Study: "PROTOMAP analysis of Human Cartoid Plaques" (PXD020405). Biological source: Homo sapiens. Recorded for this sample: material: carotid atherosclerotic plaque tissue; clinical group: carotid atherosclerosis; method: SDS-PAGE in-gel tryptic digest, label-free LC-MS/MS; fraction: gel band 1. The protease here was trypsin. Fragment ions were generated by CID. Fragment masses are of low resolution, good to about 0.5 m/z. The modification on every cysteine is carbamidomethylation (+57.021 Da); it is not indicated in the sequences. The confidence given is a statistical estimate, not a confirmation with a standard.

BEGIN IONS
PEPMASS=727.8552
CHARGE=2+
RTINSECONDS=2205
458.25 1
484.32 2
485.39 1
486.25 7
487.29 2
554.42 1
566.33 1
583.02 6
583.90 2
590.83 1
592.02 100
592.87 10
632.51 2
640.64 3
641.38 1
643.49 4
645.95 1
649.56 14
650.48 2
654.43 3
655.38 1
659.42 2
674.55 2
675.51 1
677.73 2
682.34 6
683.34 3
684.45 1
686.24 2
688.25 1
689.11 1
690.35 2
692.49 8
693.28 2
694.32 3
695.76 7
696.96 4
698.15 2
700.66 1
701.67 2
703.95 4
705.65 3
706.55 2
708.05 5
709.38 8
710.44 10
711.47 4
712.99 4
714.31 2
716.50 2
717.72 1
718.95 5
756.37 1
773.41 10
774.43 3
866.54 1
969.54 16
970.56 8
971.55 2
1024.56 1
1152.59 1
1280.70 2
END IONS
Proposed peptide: [+27.9949]-EDGRPVPSGTQQR
How sure: high
Mods: formylation on the N-terminus
Formula: C58H95N21O23
Error: +3.4 ppm
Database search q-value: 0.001
Source protein: Basement membrane-specific heparan sulfate proteoglycan core protein (HSPG2, P98160)
Residues: 1713-1725
Measured neutral mass: 1453.696 Da
Peak assignments: 486.25 (b4+); 487.29 (b4+ 13C); 592.02 (y11++); 649.56 (y12++); 654.43 (a6+); 659.42 (y6-NH3+); 682.34 (b6+); 683.34 (b6+ 13C); 718.95 (parent-H2O++); 773.41 (y7+); 774.43 (y7+ 13C); 969.54 (y9+); 970.56 (y9+ 13C)